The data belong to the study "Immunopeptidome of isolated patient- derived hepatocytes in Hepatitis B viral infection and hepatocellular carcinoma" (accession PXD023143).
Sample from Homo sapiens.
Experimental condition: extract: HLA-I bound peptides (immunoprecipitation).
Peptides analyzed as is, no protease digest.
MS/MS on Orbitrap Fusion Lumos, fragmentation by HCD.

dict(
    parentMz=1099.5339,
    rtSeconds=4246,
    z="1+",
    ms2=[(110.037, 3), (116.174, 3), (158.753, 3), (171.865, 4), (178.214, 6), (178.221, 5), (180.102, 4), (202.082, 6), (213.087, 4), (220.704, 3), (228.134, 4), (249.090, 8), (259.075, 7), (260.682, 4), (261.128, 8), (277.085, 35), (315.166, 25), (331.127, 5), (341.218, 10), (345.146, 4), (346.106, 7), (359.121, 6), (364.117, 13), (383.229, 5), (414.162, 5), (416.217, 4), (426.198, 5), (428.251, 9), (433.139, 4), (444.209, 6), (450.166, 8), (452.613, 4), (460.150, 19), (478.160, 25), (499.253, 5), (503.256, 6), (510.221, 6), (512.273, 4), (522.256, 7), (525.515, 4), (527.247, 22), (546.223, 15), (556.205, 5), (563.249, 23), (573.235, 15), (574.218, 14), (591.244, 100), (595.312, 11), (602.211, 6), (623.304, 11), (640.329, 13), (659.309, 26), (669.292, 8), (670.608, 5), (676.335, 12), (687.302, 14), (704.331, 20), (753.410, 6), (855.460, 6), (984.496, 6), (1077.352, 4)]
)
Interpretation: M[+15.9949]ESNLIITY (0.99)
Modifications: oxidation on M1; Molecular formula: C48H78N10O17S; Precursor mass error: -0.1 ppm; Cleavages seen: 5 of 8; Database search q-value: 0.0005; From protein: Sodium-dependent lysophosphatidylcholine symporter 1 (MFSD2A, Q8NA29); Species: Homo sapiens; Measured neutral mass: 1098.527 Da; Order taken from the database: M1-E2, I7-Y9
Peak assignments: 277.085 b2; 364.117 b3; 478.160 b4; 591.244 b5; 704.331 b6; 213.087 b2-CH4SO; 414.162 b4-CH4SO; 460.150 b4-H2O; 527.247 b5-CH4SO; 573.235 b5-H2O; 574.218 b5-NH3; 640.329 b6-CH4SO; 687.302 b6-NH3; 753.410 b7-CH4SO; 249.090 a2; 450.166 a4; 563.249 a5; 676.335 a6; 202.082 int SN; 228.134 int NL; 315.166 int SNL; 331.127 int ESN; 341.218 int NLI; 428.251 int SNLI; 444.209 int ESNL